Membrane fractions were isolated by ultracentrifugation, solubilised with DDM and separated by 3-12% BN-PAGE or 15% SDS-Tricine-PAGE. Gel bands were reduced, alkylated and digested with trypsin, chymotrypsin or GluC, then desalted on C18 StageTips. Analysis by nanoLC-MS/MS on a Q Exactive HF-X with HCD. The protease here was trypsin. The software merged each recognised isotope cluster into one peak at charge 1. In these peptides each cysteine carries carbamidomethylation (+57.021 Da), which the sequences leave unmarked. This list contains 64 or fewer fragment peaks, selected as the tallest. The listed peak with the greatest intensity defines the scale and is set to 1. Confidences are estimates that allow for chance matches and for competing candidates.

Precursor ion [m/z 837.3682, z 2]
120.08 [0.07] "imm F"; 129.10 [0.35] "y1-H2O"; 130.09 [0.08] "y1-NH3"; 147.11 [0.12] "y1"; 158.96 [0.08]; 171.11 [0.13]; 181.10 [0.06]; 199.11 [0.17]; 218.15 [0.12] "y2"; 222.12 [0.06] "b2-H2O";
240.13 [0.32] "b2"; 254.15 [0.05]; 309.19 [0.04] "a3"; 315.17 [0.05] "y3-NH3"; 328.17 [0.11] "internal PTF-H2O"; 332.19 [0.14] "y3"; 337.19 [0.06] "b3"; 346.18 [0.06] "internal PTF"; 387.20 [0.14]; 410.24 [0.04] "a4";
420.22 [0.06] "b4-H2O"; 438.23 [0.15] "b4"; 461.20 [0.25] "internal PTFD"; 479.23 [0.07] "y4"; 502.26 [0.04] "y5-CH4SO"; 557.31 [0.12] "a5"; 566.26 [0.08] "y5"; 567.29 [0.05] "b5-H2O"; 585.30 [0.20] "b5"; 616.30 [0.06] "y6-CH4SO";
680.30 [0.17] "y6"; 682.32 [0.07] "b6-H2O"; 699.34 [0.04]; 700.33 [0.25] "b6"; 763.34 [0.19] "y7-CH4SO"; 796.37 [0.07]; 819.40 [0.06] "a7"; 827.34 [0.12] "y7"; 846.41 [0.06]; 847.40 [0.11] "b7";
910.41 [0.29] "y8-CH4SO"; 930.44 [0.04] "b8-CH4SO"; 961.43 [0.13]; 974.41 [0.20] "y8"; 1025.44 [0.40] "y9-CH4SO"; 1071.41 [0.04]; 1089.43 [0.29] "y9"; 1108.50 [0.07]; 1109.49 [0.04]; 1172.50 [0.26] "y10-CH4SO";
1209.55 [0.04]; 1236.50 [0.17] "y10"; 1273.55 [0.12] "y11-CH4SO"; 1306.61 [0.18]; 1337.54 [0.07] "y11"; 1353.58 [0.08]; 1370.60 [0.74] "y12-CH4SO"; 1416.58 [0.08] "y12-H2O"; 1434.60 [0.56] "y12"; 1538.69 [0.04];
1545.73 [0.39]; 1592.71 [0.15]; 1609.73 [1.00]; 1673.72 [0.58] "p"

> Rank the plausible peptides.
{"[Gln->pyro-Glu]-QKPTFDFM[Oxidation]NSM[Oxidation]NAK": "very strong"}

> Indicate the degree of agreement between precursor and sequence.
A theoretical m/z of 837.3685 puts the error at -0.4 ppm.

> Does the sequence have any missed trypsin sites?
Zero.

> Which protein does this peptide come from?
Neurotransmitter-gated ion-channel transmembrane domain-containing protein (NVIE_021530, A0A060HTK4), residues 84 to 97.